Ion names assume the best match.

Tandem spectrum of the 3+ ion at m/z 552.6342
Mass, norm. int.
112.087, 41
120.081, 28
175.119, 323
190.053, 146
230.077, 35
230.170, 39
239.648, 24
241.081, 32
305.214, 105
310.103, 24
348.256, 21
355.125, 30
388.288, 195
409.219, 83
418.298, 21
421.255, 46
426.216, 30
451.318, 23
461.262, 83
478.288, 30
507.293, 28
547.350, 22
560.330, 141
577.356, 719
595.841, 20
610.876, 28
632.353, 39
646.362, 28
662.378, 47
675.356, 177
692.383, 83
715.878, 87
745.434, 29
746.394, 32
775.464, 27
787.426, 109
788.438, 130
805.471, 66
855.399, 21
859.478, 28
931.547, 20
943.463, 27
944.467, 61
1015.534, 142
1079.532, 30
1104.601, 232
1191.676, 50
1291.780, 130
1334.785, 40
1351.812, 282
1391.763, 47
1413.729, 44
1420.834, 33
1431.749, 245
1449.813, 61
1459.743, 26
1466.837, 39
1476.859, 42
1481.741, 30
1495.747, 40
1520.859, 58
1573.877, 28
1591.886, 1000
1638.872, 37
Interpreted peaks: y1 +R = 175.12, y3 +FR = 478.29, y3²⁺ = 239.65, y4 +V = 577.36, y5 +D = 692.38, y6 +L = 805.47, y8 +NK(tmtpro) = 1351.81, y9 +D = 1466.84, b1 +(ac)-M(ox) = 190.05, b4²⁺ +DNK(tmtpro) = 426.22, b6 +LD = 1079.53, y3-NH3 = 461.26, y4-NH3 = 560.33, y5-NH3 = 675.36, y6-NH3 = 788.44, y7-NH3²⁺ = 610.88, y8-NH3 = 1334.79, y9-NH3 = 1449.81, b2-CH4SO = 241.08, b3-CH4SO = 355.13, b4-CH4SO = 787.43, b6-CH4SO = 1015.53, int. DN = 230.08, int. NK(tmtpro) = 547.35, int. DNK(tmtpro) = 662.38, int. DNK(tmtpro)L = 775.46, imm(R-NH3) = 112.09, imm(F) = 120.08, tag ion = 305.21
Leading candidate: (ac)-M(ox)DNK(tmtpro)LDVFRR 0.99
Modifications: acetylation on the N-terminus, oxidation on M1 and a TMTpro tag on K4
Elemental formula: C65[13C]7H119N19[15N]2O21S
Calculated monoisotopic mass: 1654.8786 Da
Precursor mass error: +1.3 ppm
Explained intensity: 51%
Protein match: Sulfotransferase 1 family member D1 (Sult1d1, Q3UZZ6)
Organism: Mus musculus
Observed mass: 1654.881 Da
Stretches of unproven order: N3-K4, F8-R9

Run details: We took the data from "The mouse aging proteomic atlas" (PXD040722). The sample under study is from Mus musculus. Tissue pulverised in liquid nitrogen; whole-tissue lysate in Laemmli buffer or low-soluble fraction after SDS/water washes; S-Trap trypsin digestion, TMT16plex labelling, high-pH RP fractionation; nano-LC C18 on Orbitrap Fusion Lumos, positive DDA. Sample details: strain: C57BL/6J; genotype: wild type; mixed in run: ages 6, 15, 24 and 30 months. The protein sample was treated with trypsin for digestion. The spectra were recorded on Orbitrap Fusion Lumos.